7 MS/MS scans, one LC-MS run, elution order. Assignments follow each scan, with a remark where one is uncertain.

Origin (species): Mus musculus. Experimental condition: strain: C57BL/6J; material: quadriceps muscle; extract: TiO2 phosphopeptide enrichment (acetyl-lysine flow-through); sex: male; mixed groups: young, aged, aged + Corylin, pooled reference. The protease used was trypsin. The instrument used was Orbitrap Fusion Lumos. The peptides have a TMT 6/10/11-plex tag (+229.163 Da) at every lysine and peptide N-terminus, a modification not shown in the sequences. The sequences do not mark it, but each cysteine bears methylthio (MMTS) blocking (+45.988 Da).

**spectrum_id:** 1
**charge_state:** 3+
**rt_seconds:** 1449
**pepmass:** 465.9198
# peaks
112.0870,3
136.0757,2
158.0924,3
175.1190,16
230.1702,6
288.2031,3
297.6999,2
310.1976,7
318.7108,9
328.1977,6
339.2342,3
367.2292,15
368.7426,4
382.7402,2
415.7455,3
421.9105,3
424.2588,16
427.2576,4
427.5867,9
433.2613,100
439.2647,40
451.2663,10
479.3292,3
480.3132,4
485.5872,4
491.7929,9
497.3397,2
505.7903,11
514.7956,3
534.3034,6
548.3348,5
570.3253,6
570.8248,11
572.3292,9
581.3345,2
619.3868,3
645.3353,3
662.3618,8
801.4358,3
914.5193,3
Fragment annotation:
y1: 175.1190
y2: 288.2031
y3: 451.2663
b1: 367.2292
b2: 480.3132
b3++: 318.7108
b4++: 382.7402
y1-NH3: 158.0924
y4-H3PO4: 534.3034
y5-H3PO4: 662.3618
b3-NH3: 619.3868
b3-NH3++: 310.1976
b5-H3PO4++: 424.2588
b6-H3PO4++: 505.7903
a1: 339.2342
parent-H3PO4+++: 433.2613
immonium R-NH3: 112.0870
immonium Y: 136.0757
whole tag: 230.1702
Putative IDs:
1) HLRQT(+79.97)YIR (prob. 99%)
Modifications: phosphorylation on T5 | Monoisotopic mass: 1394.7387 Da | Mass error: -0.8 ppm

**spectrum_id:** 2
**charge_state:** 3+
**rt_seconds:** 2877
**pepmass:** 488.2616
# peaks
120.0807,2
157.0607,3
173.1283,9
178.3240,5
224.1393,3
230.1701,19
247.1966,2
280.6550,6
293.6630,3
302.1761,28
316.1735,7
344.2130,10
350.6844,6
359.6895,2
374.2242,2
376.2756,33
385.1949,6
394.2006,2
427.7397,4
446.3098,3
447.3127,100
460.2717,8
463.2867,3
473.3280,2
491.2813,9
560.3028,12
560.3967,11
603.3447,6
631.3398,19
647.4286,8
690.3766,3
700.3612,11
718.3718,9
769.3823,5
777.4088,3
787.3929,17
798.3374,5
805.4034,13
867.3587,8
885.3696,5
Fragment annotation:
y1: 376.2756
y2: 447.3127
y3: 560.3967
y4: 647.4286
b1: 344.2130
b2: 491.2813
b3-H3PO4: 560.3028
b4-H3PO4: 631.3398
b5-H3PO4: 718.3718
b5-H2O: 798.3374
b6-H3PO4: 805.4034
b6-H2O: 885.3696
a2: 463.2867
immonium F: 120.0807
whole tag: 230.1701
Putative IDs:
1) NFS(+79.97)ASSIAK (prob. 99%)
Modifications: phosphorylation on S3 | Monoisotopic mass: 1461.7634 Da | Mass error: -0.3 ppm | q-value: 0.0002

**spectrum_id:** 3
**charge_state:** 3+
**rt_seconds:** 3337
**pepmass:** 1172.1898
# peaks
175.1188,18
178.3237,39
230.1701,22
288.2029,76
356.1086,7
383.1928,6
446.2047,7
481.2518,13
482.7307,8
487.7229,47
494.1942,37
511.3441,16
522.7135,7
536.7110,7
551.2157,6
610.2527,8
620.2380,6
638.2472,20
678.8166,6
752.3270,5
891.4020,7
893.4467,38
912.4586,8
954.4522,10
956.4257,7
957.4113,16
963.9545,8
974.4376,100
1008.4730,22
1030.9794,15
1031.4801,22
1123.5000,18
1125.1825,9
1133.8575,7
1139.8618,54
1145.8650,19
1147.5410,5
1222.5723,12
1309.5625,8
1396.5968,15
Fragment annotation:
y1: 175.1188
y2: 288.2029
y7: 893.4467
y8: 1008.4730
y9: 1123.5000
y11: 1309.5625
y12: 1396.5968
y19++: 1030.9794
b2: 494.1942
b3: 551.2157
b4: 638.2472
b6: 891.4020
b6++: 446.2047
b7++: 536.7110
b4-H2O: 620.2380
b7-H3PO4: 974.4376
b7-H3PO4++: 487.7229
b11-H3PO4++: 678.8166
b17-H3PO4++: 954.4522
b21-H3PO4++: 1147.5410
a4: 610.2527
int(PPST): 383.1928
whole tag: 230.1701
y19++ 13C: 1031.4801
Putative IDs:
1) CDGSPRT(+79.97)PPSTPPATANLSADDDFQNTDLR (prob. 90%)
Modifications: phosphorylation on T7 | Monoisotopic mass: 3513.5381 Da | Mass error: +2.7 ppm | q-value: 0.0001

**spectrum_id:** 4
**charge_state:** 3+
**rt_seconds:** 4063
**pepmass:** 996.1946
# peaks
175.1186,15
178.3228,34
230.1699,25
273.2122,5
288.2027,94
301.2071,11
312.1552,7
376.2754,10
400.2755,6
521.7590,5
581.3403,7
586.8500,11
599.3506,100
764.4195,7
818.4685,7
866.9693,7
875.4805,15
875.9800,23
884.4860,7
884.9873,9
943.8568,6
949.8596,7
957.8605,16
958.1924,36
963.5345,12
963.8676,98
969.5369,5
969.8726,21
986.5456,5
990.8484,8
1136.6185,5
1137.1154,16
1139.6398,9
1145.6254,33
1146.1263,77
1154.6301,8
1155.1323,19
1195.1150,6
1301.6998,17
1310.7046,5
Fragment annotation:
y1: 175.1186
y2: 288.2027
y5: 599.3506
y9: 969.5369
y11: 1139.6398
b1: 301.2071
b2: 400.2755
y5-H2O: 581.3403
b15-H3PO4++: 875.4805
b21-H3PO4++: 1145.6254
a1: 273.2122
parent-H3PO4+++: 963.5345
int(DPV): 312.1552
whole tag: 230.1699
b15-H3PO4++ 13C: 875.9800
b21-H3PO4++ 13C: 1146.1263
Putative IDs:
1) AVNNAGIS(+79.97)RPSRISDAVAALDPVDLR (prob. 35%)
2) AVNNAGISRPSRIS(+79.97)DAVAALDPVDLR (prob. 25%)
3) AVNNAGISRPS(+79.97)RISDAVAALDPVDLR (prob. 25%)
Localization is not certain.

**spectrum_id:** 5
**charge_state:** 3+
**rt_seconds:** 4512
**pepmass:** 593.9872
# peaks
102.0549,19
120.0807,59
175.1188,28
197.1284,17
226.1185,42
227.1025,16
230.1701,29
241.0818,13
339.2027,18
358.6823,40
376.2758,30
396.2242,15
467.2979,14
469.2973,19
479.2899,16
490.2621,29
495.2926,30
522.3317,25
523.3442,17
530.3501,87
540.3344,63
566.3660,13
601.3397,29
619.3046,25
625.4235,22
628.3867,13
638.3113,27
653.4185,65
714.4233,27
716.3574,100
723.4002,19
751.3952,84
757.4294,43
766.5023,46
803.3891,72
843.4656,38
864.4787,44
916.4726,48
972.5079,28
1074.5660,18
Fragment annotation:
y1: 175.1188
y4: 490.2621
y5: 619.3046
y6: 716.3574
y6++: 358.6823
y7: 803.3891
y8: 916.4726
b4: 638.3113
b5: 751.3952
b6: 864.4787
b3-H3PO4: 469.2973
b4-H3PO4: 540.3344
b5-H3PO4: 653.4185
b6-H3PO4: 766.5023
a5: 723.4002
int(PE): 227.1025
immonium E: 102.0549
whole tag: 230.1701
Putative IDs:
1) GIS(+79.97)ALLLSPEVTDR (prob. 99%)
Modifications: phosphorylation on S3 | Monoisotopic mass: 1778.9382 Da | Mass error: +0.9 ppm | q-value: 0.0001

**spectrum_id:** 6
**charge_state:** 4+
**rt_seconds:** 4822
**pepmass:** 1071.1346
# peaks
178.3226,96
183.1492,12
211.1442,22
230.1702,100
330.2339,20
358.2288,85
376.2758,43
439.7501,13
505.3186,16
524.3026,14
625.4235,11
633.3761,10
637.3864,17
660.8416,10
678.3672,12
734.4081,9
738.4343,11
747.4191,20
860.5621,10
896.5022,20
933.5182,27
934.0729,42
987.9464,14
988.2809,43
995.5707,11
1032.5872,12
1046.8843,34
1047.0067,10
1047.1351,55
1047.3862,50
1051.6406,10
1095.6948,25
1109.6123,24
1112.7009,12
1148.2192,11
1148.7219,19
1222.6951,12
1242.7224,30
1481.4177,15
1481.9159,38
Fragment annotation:
y1: 376.2758
y2: 505.3186
y3: 633.3761
y4: 747.4191
y6: 933.5182
y7: 1032.5872
y9: 1242.7224
y13++: 934.0729
y14++: 1112.7009
y15++: 1148.2192
y21++: 1481.4177
y21+++: 987.9464
b1: 358.2288
b3-H3PO4: 524.3026
b4-H3PO4: 637.3864
b5-H3PO4: 738.4343
b7-H3PO4: 896.5022
b8-H3PO4: 995.5707
b9-H3PO4: 1109.6123
b10-H3PO4: 1222.6951
a1: 330.2339
int(IP-CO): 183.1492
int(IP): 211.1442
int(PGKL): 625.4235
whole tag: 230.1702
y21+++ 13C: 988.2809
y15++ 13C: 1148.7219
y21++ 13C: 1481.9159
Putative IDs:
1) QPS(+79.97)ITTGVNIPIITELAKPGKLPLVSVNQEK (prob. 90%)
2) QPSIT(+79.97)TGVNIPIITELAKPGKLPLVSVNQEK (prob. 5%)
Localization is not certain.
Modifications: phosphorylation on S3 | Monoisotopic mass: 4280.4936 Da | Mass error: +3.7 ppm | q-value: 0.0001

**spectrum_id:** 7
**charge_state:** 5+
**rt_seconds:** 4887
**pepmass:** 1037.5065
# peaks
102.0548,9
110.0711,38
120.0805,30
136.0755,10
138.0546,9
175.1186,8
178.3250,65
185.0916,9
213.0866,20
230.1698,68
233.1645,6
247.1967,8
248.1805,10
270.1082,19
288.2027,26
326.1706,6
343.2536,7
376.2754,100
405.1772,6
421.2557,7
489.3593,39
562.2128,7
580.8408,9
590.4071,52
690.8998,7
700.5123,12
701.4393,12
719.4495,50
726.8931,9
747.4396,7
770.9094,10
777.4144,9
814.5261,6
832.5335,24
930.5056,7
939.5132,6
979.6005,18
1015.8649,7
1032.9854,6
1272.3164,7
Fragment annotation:
y1: 376.2754
y2: 489.3593
y3: 590.4071
y4: 719.4495
y5: 832.5335
y6: 979.6005
y11++: 770.9094
b1: 343.2536
b2: 700.5123
y4-H2O: 701.4393
y5-H2O: 814.5261
int(DP-CO): 185.0916
int(DP): 213.0866
int(PDG): 270.1082
int(GIHI): 421.2557
int(PDGYE): 562.2128
immonium E: 102.0548
immonium H: 110.0711
immonium F: 120.0805
immonium Y: 136.0755
whole tag: 230.1698
Putative IDs:
1) LKPES(+79.97)MYETWEDDLDGIHIVAFAEEADPDGYEFLETLK (prob. 60%)
2) LKPESMYET(+79.97)WEDDLDGIHIVAFAEEADPDGYEFLETLK (prob. 25%)
3) LKPESMY(+79.97)ETWEDDLDGIHIVAFAEEADPDGYEFLETLK (prob. 5%)
Localization is not certain.